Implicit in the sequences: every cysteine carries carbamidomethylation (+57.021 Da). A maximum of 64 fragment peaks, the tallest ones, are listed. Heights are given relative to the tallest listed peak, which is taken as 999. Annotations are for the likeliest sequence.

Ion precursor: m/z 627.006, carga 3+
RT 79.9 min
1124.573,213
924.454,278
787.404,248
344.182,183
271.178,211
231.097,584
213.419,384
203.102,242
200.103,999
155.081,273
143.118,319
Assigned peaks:
200.103	b3
203.102	int. TE-CO
231.097	int. TE
344.182	int. TEL
787.404	y7
924.454	y8
1124.573	y10
Ranking:
- AGAVTELLSLHDGQIQAR (0.60)

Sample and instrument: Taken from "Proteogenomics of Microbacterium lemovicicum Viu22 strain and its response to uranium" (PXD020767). The sample originates from Microbacterium sp. LEw-1055. Recorded for this sample: strain: Viu22. For digestion, trypsin was used. Run on Q Exactive HF.